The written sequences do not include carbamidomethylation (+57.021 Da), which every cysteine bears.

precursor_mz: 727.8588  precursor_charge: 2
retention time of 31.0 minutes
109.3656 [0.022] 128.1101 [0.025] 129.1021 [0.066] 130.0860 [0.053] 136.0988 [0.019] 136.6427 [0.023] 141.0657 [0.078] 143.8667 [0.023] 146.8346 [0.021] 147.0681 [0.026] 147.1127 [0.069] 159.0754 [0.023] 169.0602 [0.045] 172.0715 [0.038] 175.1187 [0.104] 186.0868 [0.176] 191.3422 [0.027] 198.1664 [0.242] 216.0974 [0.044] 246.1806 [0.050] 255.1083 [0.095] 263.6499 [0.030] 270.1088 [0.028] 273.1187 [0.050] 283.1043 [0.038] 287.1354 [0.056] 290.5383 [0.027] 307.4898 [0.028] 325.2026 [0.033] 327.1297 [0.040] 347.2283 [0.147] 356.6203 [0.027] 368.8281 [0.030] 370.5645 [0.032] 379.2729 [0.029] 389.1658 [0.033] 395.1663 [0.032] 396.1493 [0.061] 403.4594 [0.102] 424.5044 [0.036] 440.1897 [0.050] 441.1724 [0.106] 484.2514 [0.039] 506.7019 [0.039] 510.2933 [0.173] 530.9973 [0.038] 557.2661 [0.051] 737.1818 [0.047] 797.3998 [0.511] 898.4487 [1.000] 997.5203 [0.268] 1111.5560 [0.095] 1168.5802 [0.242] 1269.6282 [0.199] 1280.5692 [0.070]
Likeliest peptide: ANTGNVTGTEYTVK (prob. 99%)
Formula: C61H99N17O24
Calculated mass: 1453.7049 Da
Mass error: -1.3 ppm
Share of listed intensity explained: 75%
Backbone bonds with an ion: 10 of 13
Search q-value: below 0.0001
Measured neutral mass: 1453.703 Da
Interpreted peaks: y1-H2O (129.1021), y1-NH3 (130.0860), int TG-H2O (141.0657), y1 (147.1127), int TG (159.0754), b2-NH3 (169.0602), int GN (172.0715), b2 (186.0868), int NT (216.0974), y2 (246.1806), int NTG-H2O (255.1083), b3-NH3 (270.1088), int NTG (273.1187), b3 (287.1354), b4-NH3 (327.1297), y3 (347.2283), int TGTE (389.1658), b5-H2O (440.1897), b5-NH3 (441.1724), y4 (510.2933), b6 (557.2661), y7 (797.3998), y8 (898.4487), y9 (997.5203), y10 (1111.5560), y11 (1168.5802), y12 (1269.6282)

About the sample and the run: Organism: Schistosoma mansoni. Experimental condition: material: esophageal fragment of adult worm; time: adult, 45 days after mouse infection. Protease used: trypsin. Instrument: Q Exactive HF.